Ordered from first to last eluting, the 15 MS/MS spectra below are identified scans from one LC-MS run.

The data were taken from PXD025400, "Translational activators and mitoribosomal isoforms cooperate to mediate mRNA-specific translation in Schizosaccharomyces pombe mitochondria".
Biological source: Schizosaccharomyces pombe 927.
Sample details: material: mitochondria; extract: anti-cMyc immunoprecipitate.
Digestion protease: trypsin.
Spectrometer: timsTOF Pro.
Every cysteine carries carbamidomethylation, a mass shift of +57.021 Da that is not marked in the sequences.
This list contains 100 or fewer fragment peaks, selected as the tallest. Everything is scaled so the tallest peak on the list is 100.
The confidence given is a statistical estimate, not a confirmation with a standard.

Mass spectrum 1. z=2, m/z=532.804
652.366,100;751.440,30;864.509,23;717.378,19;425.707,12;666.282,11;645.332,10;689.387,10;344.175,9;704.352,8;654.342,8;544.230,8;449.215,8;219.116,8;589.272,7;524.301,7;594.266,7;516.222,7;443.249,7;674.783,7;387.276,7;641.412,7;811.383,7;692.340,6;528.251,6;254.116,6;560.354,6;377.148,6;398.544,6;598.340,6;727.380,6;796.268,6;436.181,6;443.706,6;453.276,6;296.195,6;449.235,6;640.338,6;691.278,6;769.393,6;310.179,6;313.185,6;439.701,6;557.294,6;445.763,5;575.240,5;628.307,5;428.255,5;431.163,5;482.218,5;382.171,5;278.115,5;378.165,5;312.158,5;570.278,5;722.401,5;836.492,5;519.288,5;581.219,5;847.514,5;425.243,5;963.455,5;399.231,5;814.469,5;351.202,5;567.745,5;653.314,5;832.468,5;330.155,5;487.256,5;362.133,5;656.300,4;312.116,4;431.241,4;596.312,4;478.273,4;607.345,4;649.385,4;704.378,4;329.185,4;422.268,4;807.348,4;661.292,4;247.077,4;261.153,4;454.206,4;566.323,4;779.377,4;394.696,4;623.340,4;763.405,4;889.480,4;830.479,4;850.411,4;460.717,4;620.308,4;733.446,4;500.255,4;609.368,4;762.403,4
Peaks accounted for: 422.268: y3 +FKK, 652.366: y5 +TE, 751.440: y6 +V, 864.509: y7 +L, 378.165: internal TEF, 443.249: internal LVTE
Peptide call: EALVTEFKK [90%]
Monoisotopic mass: 1063.5914 Da
Bonds covered: 4 of 8

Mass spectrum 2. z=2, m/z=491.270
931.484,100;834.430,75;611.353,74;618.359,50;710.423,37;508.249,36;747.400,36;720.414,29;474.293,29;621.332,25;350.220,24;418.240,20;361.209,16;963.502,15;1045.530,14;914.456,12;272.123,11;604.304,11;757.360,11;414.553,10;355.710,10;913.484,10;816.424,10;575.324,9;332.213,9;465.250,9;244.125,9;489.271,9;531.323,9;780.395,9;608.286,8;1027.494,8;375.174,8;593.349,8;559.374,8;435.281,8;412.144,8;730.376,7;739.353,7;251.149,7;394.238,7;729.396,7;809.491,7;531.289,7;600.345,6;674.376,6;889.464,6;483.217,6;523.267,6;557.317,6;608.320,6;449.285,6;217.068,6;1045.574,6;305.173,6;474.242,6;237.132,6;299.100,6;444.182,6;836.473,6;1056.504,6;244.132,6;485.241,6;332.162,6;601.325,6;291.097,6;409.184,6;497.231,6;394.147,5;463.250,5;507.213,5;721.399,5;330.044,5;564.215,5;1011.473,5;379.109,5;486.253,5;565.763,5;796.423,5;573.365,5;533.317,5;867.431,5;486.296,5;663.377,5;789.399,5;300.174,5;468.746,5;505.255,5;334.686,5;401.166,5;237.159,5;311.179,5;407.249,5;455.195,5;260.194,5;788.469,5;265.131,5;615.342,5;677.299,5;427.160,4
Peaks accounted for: 361.209: y3 +VDK, 474.293: y4 +L, 611.353: y5 +H, 710.423: y6 +V, 355.710: y6++, 809.491: y7 +V, 272.123: b3 +DGV, 508.249: b5 +VH, 621.332: b6 +L, 720.414: b7 +V, 593.349: y5-H2O, 244.132: a3, 350.220: internal VHL, 449.285: internal VVHL, 465.250: internal HLVD
Peptide call: DGVVHLVDK [99%]
Monoisotopic mass: 980.5291 Da
Bonds covered: 6 of 8

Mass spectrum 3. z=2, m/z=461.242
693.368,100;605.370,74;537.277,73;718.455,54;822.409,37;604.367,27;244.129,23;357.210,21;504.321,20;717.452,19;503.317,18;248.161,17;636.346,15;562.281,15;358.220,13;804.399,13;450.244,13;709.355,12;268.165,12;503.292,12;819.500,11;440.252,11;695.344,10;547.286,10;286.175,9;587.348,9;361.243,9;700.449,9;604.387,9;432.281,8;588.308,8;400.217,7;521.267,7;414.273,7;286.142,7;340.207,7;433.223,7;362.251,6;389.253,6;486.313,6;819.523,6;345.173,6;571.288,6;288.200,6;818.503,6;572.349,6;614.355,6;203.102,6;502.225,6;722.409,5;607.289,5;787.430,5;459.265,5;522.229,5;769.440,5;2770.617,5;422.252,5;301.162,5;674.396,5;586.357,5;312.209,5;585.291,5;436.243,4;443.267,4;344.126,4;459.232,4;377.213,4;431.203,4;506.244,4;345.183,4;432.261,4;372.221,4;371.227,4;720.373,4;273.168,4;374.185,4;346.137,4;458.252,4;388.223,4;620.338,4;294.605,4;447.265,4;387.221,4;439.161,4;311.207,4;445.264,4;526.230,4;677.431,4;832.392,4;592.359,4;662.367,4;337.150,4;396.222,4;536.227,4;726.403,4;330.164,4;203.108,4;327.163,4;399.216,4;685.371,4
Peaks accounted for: 450.244: y4, 537.277: y5 +S, 636.346: y6 +V, 693.368: y7 +G, 822.409: y8 +E, 286.142: b3 +VEG, 433.223: y4-NH3, 804.399: y8-H2O, 244.129: internal GVS
Peptide call: VEGVSFAGR [99%]
Monoisotopic mass: 920.4716 Da
Bonds covered: 5 of 8

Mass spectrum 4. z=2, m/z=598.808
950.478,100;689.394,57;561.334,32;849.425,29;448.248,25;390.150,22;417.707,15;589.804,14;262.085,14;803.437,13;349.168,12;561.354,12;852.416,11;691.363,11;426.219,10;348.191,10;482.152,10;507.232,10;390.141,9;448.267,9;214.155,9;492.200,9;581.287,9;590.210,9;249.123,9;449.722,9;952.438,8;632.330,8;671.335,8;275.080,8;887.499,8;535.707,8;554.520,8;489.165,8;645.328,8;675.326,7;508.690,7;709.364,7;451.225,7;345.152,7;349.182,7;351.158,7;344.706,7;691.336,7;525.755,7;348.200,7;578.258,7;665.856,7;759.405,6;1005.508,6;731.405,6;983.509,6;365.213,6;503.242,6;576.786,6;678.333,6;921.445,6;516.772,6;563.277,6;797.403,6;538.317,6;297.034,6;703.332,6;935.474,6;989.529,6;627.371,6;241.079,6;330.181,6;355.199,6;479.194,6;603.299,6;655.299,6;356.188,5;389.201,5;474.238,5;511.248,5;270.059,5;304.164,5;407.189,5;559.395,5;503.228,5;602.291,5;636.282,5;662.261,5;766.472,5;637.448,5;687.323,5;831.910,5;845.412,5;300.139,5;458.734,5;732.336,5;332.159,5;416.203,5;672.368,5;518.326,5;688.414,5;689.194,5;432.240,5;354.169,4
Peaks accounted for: 349.182: y3 +SSR, 448.248: y4 +V, 561.334: y5 +I, 689.394: y6 +Q, 849.425: y7 +C, 950.478: y8 +T, 348.191: b3 +FVT, 636.282: b5 +CQ, 935.474: b8 +IVS, 332.159: y3-NH3, 672.368: y6-NH3, 416.203: y7-H2O++, 330.181: b3-H2O, 732.336: b6-NH3, 589.804: precursor-H2O++, 390.141: internal TCQ, 503.228: internal TCQI
Peptide call: FVTCQIVSSR [99%]
Monoisotopic mass: 1195.6019 Da
Bonds covered: 7 of 9

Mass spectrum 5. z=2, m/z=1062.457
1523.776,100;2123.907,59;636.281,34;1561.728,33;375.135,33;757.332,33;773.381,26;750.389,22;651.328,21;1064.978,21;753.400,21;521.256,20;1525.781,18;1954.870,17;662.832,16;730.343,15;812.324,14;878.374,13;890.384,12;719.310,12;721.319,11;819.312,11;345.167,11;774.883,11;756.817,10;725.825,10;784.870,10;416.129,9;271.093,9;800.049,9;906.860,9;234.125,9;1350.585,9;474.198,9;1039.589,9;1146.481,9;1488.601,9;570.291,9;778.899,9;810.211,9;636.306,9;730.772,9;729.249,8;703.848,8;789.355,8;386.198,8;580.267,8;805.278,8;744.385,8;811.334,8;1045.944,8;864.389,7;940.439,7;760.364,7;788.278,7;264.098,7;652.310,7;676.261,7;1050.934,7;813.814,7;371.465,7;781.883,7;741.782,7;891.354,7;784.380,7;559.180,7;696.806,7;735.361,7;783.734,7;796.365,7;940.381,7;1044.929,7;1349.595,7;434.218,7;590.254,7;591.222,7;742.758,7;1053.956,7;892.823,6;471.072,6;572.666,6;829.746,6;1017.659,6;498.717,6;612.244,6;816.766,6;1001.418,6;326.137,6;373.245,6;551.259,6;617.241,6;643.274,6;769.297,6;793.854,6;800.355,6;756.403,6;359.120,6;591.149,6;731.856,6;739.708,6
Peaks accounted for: 434.218: y4, 521.256: y5 +S, 636.281: y6 +D, 735.361: y7 +V, 1349.595: y12, 375.135: b3 +DMQ, 474.198: b4 +V, 676.261: b6 +DS, 1146.481: b10, 1488.601: b13 +ENV, 757.332: b7-H2O, 1053.956: precursor-NH3++, 2123.907: precursor
Peptide call: DMQVDSVNQEENVDSGETK [99%]
Monoisotopic mass: 2122.8961 Da
Bonds covered: 9 of 18

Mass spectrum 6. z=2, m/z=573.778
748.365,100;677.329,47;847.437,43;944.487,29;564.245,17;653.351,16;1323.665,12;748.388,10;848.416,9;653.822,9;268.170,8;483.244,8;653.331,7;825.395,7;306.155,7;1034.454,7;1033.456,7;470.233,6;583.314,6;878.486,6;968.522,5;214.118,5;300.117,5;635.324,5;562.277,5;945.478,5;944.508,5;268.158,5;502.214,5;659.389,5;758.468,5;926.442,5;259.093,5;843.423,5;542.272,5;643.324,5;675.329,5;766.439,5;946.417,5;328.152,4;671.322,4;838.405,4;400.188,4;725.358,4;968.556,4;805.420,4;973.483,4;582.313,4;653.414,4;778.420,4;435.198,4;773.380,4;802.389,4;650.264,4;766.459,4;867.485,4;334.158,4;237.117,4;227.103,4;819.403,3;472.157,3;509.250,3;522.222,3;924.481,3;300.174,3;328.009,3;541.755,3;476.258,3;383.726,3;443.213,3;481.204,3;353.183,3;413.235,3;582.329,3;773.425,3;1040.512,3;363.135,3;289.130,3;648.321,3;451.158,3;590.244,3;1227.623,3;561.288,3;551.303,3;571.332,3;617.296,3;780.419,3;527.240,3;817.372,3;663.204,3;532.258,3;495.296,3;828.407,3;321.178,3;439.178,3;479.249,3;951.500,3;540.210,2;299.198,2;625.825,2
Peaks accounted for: 306.155: y2 +MR, 435.198: y3 +E, 564.245: y4 +E, 677.329: y5 +I, 748.365: y6 +A, 847.437: y7 +V, 944.487: y8 +P, 300.117: b3 +SDP, 470.233: b5 +VA, 583.314: b6 +I, 289.130: y2-NH3, 259.093: internal EE, 443.213: internal AIEE
Peptide call: SDPVAIEEMR [99%]
Monoisotopic mass: 1145.5387 Da
Bonds covered: 7 of 9

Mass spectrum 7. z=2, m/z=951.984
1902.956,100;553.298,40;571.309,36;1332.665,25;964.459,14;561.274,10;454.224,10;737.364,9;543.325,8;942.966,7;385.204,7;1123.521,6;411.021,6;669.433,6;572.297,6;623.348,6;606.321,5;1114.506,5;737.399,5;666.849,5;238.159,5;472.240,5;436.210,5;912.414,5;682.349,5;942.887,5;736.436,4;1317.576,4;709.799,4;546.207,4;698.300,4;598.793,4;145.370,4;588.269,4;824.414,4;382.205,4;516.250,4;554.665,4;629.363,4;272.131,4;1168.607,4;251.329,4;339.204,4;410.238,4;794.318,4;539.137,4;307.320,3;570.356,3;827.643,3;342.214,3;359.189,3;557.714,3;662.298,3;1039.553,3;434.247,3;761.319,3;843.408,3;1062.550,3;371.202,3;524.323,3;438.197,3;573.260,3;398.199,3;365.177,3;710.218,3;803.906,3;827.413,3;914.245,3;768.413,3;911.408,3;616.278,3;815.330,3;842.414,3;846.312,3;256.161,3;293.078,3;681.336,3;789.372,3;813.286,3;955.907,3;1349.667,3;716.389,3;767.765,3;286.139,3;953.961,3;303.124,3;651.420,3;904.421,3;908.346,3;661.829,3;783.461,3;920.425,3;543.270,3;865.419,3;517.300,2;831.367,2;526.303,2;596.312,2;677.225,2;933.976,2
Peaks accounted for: 737.364: y6, 865.419: y7 +Q, 1332.665: y12, 385.204: b4, 472.240: b5 +S, 571.309: b6 +V, 842.414: b9 +PSS, 272.131: y2-NH3, 454.224: b5-H2O, 553.298: b6-H2O, 824.414: b9-H2O, 942.966: precursor-H2O++, 1902.956: precursor, 286.139: internal PTS
Peptide call: TPVSSVPSSPVQPTSYNR [90%]
Monoisotopic mass: 1901.9483 Da
Bonds covered: 6 of 17

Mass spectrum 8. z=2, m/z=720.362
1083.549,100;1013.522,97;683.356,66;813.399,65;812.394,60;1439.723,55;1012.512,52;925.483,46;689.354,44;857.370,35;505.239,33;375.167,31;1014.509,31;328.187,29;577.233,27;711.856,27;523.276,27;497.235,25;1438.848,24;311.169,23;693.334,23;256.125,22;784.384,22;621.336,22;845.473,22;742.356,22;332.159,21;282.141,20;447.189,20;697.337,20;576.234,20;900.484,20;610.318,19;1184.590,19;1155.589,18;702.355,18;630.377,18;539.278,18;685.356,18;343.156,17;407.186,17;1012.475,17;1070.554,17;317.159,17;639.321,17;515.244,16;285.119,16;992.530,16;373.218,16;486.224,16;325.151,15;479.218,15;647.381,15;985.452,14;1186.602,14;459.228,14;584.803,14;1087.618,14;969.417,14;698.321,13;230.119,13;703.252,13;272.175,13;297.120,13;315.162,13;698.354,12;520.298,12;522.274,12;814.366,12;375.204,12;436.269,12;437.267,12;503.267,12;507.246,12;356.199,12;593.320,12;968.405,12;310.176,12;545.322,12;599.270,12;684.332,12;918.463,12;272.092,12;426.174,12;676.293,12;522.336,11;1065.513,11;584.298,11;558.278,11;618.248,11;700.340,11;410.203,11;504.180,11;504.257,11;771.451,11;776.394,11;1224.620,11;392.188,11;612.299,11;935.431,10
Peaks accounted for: 272.175: y2 +PR, 373.218: y3 +T, 683.356: y5 +YF, 812.394: y6 +E, 925.483: y7 +I, 1012.512: y8 +S, 1083.549: y9 +A, 1184.590: y10 +T, 256.125: b3 +GPT, 515.244: b6 +TAS, 356.199: y3-NH3, 503.267: y4-NH3, 584.298: y10-NH3++, 410.203: b5-H2O, 497.235: b6-H2O, 610.318: b7-H2O, 711.856: precursor-NH3++, 1439.723: precursor, 584.803: y10-NH3++ isotope
Peptide call: GPTTASIEYFTPR [99%]
Monoisotopic mass: 1438.7092 Da
Bonds covered: 8 of 12

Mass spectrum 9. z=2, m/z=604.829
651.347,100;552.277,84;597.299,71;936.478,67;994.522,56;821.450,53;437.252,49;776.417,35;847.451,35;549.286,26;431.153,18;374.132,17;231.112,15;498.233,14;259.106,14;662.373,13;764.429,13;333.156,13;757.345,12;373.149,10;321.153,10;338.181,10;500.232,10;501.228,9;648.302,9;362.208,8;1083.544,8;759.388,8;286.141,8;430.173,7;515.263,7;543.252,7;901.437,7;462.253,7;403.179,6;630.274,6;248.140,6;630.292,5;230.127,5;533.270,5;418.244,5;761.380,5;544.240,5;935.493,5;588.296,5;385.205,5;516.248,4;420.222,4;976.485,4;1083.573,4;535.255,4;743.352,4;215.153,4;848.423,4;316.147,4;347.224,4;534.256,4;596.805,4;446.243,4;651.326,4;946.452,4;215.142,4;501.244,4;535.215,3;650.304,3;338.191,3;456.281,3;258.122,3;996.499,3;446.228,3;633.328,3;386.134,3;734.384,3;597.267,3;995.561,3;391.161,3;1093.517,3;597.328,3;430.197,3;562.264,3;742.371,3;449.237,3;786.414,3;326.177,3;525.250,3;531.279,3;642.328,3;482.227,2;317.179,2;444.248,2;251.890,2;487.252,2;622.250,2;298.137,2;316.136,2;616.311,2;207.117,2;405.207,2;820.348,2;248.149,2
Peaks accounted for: 347.224: y3 +ISK, 462.253: y4 +D, 549.286: y5 +S, 662.373: y6 +I, 776.417: y7 +N, 847.451: y8 +A, 994.522: y9 +F, 215.142: b2 +TI, 362.208: b3 +F, 444.248: y4-H2O, 531.279: y5-H2O, 759.388: y7-NH3
Peptide call: TIFANISDISK [99%]
Monoisotopic mass: 1207.6449 Da
Bonds covered: 7 of 10
Looks chimeric with: QFNGLVDVYR (2+), giving 338.181: y2, 437.252: y3, 552.277: y4, 651.347: y5, 764.429: y6, 821.450: y7, 935.493: y8

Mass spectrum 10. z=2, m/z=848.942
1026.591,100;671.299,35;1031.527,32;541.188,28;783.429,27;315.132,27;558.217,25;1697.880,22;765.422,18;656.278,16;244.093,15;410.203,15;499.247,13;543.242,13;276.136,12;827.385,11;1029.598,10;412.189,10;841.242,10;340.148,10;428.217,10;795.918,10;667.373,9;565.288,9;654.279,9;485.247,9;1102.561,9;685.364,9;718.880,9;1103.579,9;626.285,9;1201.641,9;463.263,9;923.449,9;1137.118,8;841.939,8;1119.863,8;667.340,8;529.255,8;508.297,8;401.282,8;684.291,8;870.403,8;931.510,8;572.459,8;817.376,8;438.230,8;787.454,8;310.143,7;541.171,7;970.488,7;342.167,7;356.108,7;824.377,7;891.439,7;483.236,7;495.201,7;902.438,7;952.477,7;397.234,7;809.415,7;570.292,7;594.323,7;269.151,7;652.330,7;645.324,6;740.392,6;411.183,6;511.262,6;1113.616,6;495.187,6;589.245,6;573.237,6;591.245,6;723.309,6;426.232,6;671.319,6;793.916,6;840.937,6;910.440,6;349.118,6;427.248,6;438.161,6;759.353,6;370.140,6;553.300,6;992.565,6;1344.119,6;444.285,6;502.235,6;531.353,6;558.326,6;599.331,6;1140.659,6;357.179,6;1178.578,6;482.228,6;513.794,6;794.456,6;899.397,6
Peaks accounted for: 444.285: y4, 1026.591: y10, 513.794: y10++, 315.132: b3 +QGE, 558.217: b5 +QD, 671.299: b6 +I, 541.188: b5-NH3, 654.279: b6-NH3, 357.179: internal QDI
Peptide call: QGEQDIPGLTDVTVPK [90%]
Monoisotopic mass: 1695.8679 Da
Bonds covered: 4 of 15

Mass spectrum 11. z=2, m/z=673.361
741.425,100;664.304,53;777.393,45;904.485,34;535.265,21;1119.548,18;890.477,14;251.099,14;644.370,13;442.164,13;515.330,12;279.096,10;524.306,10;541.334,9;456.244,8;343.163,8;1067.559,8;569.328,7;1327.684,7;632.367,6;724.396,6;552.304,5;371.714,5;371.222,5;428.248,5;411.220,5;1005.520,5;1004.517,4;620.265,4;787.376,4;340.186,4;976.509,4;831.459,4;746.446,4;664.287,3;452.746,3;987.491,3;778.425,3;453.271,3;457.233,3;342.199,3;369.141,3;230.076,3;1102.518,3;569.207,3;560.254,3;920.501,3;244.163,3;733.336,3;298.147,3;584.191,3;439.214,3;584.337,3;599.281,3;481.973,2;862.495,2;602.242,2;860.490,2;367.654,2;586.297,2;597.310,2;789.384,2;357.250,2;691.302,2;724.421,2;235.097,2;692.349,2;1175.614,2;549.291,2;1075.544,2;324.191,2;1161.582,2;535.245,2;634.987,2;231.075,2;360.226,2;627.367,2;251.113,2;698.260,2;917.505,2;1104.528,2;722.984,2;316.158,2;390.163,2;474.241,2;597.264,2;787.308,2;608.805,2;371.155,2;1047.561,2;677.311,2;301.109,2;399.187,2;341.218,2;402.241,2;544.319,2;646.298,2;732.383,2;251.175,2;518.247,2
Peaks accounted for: 535.265: y4, 664.304: y5 +E, 777.393: y6 +L, 890.477: y7 +L, 1004.517: y8 +N, 1119.548: y9 +D, 342.199: b3 +LID, 456.244: b4 +N, 569.328: b5 +L, 518.247: y4-NH3, 646.298: y5-H2O, 987.491: y8-NH3, 1102.518: y9-NH3, 324.191: b3-H2O, 439.214: b4-NH3, 552.304: b5-NH3, 428.248: a4, 541.334: a5, 341.218: internal NLL, 343.163: internal IDN, 1005.520: y8 isotope
Peptide call: LIDNLLETCVR [99%]
Monoisotopic mass: 1344.7071 Da
Bonds covered: 6 of 10

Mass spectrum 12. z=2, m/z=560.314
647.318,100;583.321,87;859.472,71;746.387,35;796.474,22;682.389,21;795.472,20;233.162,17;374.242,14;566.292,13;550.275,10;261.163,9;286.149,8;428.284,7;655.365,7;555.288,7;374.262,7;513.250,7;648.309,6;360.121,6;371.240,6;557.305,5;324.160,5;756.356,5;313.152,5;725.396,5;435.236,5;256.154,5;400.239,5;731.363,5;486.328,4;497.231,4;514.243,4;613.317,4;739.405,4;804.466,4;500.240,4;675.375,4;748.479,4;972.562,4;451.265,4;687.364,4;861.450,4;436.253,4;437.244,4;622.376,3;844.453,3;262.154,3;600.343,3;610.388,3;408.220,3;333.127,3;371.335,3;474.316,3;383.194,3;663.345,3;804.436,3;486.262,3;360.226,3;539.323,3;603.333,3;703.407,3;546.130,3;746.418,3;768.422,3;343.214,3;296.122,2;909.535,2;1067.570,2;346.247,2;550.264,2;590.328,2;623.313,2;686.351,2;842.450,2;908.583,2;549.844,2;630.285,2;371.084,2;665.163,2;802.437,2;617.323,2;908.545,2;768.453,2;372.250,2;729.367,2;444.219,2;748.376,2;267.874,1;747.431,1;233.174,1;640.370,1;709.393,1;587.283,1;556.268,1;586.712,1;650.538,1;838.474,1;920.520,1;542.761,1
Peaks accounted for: 435.236: y3 +M[+15.9949]LR, 550.264: y4 +D, 647.318: y5 +P, 324.160: y5++, 746.387: y6 +V, 859.472: y7 +I, 972.562: y8 +L, 261.163: b2 +FL, 374.242: b3 +I, 371.240: y3-CH4SO, 583.321: y5-CH4SO, 630.285: y5-NH3, 682.389: y6-CH4SO, 729.367: y6-NH3, 795.472: y7-CH4SO, 842.450: y7-NH3, 233.162: a2, 346.247: a3, 360.121: internal PDM[+15.9949]
Peptide call: FLIVPDM[+15.9949]LR [99%]
Monoisotopic mass: 1118.6158 Da
Bonds covered: 6 of 8

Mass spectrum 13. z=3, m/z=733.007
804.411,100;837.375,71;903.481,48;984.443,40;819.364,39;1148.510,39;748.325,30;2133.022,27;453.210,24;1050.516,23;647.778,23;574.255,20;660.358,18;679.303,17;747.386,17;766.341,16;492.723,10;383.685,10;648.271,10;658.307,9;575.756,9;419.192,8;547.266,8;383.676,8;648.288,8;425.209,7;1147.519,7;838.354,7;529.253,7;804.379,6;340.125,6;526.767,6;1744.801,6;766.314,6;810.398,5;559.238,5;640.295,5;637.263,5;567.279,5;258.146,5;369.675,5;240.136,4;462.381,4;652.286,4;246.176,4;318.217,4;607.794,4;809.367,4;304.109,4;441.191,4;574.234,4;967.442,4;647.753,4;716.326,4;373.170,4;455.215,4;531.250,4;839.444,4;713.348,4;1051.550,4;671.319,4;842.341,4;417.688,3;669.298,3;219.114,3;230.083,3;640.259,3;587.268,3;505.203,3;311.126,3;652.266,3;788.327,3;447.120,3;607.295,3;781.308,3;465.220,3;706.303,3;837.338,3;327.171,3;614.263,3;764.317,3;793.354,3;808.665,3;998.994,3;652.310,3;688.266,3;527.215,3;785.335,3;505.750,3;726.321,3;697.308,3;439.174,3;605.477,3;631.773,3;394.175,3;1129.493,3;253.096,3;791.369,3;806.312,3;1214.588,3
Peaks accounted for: 547.266: y5, 660.358: y6 +I, 747.386: y7 +S, 804.411: y8 +G, 903.481: y9 +V, 1050.516: y10 +M[+15.9949], 607.295: y11++ +Y, 1744.801: y16, 253.096: b2 +HD, 340.125: b3 +S, 453.210: b4 +L, 679.303: b6 +PE, 766.341: b7 +S, 383.676: b7++, 837.375: b8 +A, 419.192: b8++, 984.443: b9 +F, 492.723: b9++, 1147.519: b10 +Y, 574.255: b10++, 647.778: b11++ +M[+15.9949], 697.308: b12++ +V, 529.253: y5-H2O, 748.325: b7-H2O, 819.364: b8-H2O, 1129.493: b10-H2O, 219.114: internal AF, 240.136: internal GSI-H2O, 258.146: internal GSI, 373.170: internal GSID, 607.794: y11++ isotope
Peptide call: HDSLPESAFYM[+15.9949]VGSIDDAVK [99%]
Monoisotopic mass: 2196.0045 Da
Bonds covered: 13 of 19

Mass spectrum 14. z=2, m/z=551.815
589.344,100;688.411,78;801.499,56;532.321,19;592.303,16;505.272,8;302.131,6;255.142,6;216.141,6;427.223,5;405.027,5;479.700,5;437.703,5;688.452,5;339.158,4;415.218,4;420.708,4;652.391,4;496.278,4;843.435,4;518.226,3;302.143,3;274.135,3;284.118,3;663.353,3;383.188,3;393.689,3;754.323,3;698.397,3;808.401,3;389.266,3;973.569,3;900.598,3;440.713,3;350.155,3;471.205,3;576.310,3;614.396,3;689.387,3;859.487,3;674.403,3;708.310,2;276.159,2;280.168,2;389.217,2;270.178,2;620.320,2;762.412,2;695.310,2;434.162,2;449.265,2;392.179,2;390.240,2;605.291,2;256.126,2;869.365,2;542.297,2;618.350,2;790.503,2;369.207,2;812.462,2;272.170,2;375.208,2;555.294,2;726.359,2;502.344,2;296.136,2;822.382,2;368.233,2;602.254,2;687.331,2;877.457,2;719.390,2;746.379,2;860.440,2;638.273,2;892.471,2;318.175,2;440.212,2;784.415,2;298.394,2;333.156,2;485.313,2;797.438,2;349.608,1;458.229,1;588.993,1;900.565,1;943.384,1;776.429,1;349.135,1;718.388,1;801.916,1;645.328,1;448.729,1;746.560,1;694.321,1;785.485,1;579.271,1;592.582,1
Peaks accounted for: 272.170: y2 +PR, 532.321: y4 +FL, 589.344: y5 +G, 688.411: y6 +V, 801.499: y7 +L, 900.565: y8 +V, 302.131: b3 +SDV, 415.218: b4 +L, 718.388: b7 +VGF, 255.142: y2-NH3, 368.233: y3-NH3, 496.278: b5-H2O, 274.135: a3
Peptide call: SDVLVGFLPR [99%]
Monoisotopic mass: 1101.6182 Da
Bonds covered: 7 of 9

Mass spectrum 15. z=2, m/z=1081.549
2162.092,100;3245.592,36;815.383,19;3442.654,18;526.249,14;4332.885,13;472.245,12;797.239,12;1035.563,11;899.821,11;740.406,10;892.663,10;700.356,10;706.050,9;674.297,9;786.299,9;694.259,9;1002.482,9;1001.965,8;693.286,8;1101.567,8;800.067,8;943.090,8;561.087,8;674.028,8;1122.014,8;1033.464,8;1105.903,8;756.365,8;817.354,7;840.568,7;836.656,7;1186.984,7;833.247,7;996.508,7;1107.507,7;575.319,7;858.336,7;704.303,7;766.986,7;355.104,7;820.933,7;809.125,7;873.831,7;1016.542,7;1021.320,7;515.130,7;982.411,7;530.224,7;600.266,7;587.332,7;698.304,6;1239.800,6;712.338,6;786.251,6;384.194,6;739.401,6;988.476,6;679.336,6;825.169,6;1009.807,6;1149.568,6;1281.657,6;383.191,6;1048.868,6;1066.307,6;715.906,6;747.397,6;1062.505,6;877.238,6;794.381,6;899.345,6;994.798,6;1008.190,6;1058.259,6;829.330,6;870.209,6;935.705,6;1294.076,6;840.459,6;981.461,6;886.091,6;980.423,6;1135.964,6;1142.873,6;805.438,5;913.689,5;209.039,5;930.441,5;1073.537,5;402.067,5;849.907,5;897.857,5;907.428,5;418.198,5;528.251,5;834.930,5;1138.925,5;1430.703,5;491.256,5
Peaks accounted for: 526.249: y4, 1035.563: y9, 996.508: y18++, 472.245: b5, 700.356: b7 +LD, 815.383: b8 +D, 383.191: b4-H2O, 2162.092: precursor
Peptide call: GLTEALDDPNTPVVTIYSEK [90%]
Monoisotopic mass: 2161.0790 Da
Bonds covered: 6 of 19